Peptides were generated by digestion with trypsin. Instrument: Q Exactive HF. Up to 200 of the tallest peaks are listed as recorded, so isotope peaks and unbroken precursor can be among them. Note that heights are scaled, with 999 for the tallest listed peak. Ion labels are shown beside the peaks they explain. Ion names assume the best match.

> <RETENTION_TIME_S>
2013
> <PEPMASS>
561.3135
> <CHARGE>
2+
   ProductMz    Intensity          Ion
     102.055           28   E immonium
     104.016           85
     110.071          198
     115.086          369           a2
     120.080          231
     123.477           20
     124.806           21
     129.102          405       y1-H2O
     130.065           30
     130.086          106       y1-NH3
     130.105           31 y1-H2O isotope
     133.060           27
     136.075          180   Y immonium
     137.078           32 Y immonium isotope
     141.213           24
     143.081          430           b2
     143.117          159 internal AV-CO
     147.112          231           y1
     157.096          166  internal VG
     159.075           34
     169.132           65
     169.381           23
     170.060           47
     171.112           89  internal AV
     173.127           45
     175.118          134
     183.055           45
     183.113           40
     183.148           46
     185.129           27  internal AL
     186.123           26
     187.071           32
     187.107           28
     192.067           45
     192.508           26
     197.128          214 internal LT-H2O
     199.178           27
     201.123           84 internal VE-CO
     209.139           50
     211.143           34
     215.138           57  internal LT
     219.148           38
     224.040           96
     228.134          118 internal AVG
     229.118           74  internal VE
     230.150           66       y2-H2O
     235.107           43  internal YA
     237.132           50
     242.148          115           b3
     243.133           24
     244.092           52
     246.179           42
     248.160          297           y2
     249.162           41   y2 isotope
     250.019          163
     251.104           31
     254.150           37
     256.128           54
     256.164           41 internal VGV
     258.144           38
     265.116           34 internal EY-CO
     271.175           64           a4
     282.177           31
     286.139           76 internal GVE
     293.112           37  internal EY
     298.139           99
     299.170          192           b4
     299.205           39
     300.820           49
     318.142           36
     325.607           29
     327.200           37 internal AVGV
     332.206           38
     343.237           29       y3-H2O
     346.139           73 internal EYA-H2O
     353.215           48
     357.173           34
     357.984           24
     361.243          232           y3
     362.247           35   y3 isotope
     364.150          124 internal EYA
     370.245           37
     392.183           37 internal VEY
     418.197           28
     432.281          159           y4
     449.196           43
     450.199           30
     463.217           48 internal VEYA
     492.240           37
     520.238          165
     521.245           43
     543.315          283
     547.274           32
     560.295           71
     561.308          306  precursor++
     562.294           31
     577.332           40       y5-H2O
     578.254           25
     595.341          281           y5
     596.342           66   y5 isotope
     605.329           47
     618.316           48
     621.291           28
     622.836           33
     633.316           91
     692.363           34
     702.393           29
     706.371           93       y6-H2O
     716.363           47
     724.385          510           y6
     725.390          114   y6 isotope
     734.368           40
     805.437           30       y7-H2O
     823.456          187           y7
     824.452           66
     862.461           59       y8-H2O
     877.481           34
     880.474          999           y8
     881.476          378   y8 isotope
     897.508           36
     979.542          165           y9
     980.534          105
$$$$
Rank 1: AAVGVEYALTK, 99%
Modified residues: none
Calculated monoisotopic mass: 1120.6128 Da
Mass error: -0.3 ppm
Share of listed intensity explained: 67%
Bond coverage: 9 of 10
Peptide ends: one end was not made by the enzyme
Stretches of unproven order: none